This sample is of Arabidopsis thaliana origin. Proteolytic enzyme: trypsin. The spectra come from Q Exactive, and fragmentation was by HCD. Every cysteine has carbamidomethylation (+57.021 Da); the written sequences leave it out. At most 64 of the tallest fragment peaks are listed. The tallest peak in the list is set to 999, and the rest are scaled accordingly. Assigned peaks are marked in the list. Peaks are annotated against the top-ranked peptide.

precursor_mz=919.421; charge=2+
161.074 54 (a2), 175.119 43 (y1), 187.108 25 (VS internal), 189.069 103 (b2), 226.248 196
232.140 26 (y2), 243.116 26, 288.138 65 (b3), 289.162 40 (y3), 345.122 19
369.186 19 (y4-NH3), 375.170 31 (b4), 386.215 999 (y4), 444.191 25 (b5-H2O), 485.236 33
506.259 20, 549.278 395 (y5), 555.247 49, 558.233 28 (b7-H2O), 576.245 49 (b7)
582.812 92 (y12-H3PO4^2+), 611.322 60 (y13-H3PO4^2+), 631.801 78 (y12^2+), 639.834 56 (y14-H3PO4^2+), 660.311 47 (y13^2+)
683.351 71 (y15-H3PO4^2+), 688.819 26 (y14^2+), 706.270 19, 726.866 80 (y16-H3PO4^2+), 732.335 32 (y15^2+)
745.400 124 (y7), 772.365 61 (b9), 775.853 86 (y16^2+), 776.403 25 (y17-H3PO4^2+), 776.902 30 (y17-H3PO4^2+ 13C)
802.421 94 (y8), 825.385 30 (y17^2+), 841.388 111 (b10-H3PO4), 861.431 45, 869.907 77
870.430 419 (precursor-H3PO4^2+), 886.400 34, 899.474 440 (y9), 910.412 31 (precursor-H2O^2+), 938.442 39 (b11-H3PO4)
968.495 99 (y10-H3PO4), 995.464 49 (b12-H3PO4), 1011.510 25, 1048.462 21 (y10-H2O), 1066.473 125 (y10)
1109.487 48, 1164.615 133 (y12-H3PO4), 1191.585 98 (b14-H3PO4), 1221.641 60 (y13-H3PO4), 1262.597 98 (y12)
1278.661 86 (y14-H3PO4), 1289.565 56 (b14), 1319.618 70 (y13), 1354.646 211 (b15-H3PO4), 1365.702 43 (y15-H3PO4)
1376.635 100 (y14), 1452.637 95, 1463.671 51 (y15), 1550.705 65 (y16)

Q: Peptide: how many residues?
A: Its length is 19 residues.

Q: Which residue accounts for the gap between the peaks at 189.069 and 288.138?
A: Observed difference: 99.069. Matching residue: valine (V). Residue mass: 99.068.

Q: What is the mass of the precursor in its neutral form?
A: It comes to 1836.827 Da, via (m/z − 1.00728) × 2.

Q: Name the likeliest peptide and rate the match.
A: GMVSSGGPVS[+79.9663]PGPVYPGGR - 99%

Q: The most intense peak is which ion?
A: The peak at m/z 386.215 comes from y4, that is, the last 4 residues (PGGR), charge 1+.

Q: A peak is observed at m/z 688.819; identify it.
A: The annotation at m/z 688.819 is y14^2+, which stands for the last 14 residues (GGPVSPGPVYPGGR), charge 2+.

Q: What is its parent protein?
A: Eukaryotic translation initiation factor isoform 4G-1 (EIF(ISO)4G1, Q93ZT6), residues 478 to 496 (not unique: other genes encoding it, 1).

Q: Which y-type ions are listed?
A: y1, y2, y3, y4, y5, y7, y8, y9, y10, y12, y13, y14, y15, y16 and y17.